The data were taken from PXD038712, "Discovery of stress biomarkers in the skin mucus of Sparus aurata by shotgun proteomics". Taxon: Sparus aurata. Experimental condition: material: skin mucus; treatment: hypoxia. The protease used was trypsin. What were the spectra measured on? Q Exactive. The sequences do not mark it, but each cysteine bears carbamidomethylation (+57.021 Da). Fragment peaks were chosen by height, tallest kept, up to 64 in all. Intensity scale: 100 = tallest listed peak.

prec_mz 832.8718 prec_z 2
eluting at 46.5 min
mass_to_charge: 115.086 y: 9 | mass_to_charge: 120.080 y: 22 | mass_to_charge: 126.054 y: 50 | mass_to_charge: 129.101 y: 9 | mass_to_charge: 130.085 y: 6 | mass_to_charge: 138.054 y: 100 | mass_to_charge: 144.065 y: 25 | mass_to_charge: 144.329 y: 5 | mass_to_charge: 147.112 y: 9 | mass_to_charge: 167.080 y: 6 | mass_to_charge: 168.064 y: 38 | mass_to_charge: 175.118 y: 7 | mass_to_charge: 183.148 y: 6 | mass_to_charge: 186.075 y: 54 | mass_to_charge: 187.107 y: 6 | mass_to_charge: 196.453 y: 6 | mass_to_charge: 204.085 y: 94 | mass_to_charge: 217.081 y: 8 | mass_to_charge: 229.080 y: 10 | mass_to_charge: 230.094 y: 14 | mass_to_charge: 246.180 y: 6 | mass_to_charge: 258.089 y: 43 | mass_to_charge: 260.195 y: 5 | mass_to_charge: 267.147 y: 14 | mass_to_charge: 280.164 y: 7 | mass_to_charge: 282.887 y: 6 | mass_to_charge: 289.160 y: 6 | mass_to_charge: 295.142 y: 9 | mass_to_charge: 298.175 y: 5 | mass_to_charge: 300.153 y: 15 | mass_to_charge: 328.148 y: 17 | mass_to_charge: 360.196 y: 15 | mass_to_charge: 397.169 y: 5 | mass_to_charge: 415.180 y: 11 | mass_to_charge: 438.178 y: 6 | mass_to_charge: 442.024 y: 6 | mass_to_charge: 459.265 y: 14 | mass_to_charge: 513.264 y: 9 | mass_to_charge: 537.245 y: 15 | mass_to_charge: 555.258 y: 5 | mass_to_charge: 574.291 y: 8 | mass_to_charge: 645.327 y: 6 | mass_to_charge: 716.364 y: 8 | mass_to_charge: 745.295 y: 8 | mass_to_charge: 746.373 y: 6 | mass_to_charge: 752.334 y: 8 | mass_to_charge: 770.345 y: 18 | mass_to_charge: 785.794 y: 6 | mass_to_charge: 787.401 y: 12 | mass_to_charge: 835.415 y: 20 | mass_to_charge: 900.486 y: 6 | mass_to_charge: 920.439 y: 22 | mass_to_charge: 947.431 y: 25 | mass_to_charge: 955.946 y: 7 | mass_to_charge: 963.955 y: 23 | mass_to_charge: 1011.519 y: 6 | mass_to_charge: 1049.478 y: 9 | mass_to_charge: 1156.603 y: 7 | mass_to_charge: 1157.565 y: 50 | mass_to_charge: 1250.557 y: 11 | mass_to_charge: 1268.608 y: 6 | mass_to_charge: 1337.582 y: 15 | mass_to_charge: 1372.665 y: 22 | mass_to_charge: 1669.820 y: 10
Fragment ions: y1 at 175.118; b2 at 229.080; y2 at 289.160; a3 at 300.153; b3 at 328.148; y3 at 360.196; b4-H2O at 397.169; b4 at 415.180; y4 at 459.265; y5 at 574.291; y6 at 645.327; b7 at 745.295; y7 at 746.373; y9 at 920.439; y10 at 1049.478; y12 at 1250.557; y13 at 1337.582
Best match: (ac)-ADVSSNESSTADVANR
Reliability: 99%
Monoisotopic mass: 1663.7285 Da | Precursor mass error: +0.3 ppm | Bond coverage: 12 of 15 | Protein: Protein kinase C (PRKCA, A0A671UE76)